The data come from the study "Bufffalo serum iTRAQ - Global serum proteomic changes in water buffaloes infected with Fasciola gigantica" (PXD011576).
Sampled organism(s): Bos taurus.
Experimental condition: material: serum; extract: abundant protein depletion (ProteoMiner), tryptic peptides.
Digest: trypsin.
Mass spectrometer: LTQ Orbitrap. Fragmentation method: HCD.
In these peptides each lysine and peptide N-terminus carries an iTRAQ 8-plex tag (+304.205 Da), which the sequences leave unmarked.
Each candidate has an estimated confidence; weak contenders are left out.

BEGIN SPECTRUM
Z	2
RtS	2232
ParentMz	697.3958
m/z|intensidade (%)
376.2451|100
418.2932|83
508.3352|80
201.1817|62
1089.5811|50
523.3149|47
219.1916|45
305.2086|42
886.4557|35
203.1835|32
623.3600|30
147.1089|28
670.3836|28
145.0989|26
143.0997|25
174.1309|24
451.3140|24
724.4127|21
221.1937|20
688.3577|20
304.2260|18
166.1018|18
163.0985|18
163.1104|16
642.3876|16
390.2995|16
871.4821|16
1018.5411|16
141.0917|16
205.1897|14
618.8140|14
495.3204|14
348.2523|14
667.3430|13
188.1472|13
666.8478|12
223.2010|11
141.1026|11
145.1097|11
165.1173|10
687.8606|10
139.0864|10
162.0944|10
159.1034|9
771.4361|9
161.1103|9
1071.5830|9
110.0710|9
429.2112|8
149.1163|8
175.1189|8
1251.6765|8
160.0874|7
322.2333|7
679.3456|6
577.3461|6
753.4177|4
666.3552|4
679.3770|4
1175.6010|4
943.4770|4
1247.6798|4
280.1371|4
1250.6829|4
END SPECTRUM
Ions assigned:
451.3140 y1+
508.3352 y2+
623.3600 y3+
724.4127 y4+
871.4821 y5+
1018.5411 y6+
376.2451 b1+
523.3149 b2+
670.3836 b3+
771.4361 b4+
886.4557 b5+
943.4770 b6+
753.4177 b4-H2O+
348.2523 a1+
495.3204 a2+
642.3876 a3+
305.2086 cleaved tag
Peptide call: AFFTN[Deamidated]GK
Confidence: 0.99
Modified residues: deamidation on N5 | Mass error: -6.6 ppm | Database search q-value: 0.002 | Protein's organism: Bos taurus | Neutral mass: 1392.777 Da